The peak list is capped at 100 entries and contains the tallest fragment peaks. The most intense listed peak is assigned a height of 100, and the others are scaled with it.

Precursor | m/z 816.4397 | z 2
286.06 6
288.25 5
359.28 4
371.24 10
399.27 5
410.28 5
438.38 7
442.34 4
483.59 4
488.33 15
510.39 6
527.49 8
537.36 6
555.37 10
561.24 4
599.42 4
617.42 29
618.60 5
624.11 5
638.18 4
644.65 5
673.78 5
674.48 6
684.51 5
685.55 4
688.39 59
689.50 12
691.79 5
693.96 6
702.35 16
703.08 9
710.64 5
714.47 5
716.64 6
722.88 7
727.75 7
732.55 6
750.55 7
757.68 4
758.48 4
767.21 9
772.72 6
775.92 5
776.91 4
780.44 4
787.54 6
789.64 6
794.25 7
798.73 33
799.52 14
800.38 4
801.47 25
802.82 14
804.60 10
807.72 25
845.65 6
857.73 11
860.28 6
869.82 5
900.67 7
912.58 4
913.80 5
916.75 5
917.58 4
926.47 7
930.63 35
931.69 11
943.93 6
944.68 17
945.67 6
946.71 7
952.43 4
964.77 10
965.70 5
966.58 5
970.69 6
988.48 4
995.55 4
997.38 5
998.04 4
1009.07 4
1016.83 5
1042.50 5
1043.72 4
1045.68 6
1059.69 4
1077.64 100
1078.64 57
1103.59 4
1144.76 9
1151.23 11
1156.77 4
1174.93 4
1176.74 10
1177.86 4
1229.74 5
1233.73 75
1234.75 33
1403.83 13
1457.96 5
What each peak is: 288.25 -> y2 +LR, 359.28 -> y3 +A, 488.33 -> y4 +E, 617.42 -> y5 +E, 688.39 -> y6 +A, 801.47 -> y7 +I, 930.63 -> y8 +E, 1077.64 -> y9 +F, 1176.74 -> y10 +V, 1233.73 -> y11 +G, 1403.83 -> y13 +GI, 767.21 -> y14 2+ +E, 399.27 -> b4, 555.37 -> b6 +GV, 944.68 -> b9 +FEI, 1144.76 -> b11 +AE, 1457.96 -> b14 +EAL, 599.42 -> y5-H2O, 912.58 -> y8-H2O, 1059.69 -> y9-H2O, 438.38 -> b5-H2O, 537.36 -> b6-H2O, 684.51 -> b7-H2O, 371.24 -> a4, 527.49 -> a6, 702.35 -> b7 or y13 2+, 807.72 -> precursor-H2O 2+, 618.60 -> y5 M+1, 689.50 -> y6 M+1, 931.69 -> y8 M+1, 945.67 -> b9 M+1, 1078.64 -> y9 M+1, 1177.86 -> y10 M+1, 1234.75 -> y11 M+1
Candidates: {"VEGIGVFEIAEEALR": "almost certain, 99%"}
Mods: none; Mass error: +5.0 ppm; Backbone bonds with an ion: 13 of 14; Observed mass: 1630.865 Da

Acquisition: Experimental condition: organism: groundwater microbial community; material: filtered groundwater biomass; setting: high-CO2 cold-water geyser groundwater; extract: SDS protein extract, in-gel tryptic digest. The digestion used trypsin. Data were collected with CID fragmentation on LTQ Orbitrap Elite. Fragment tolerance: 0.5 m/z.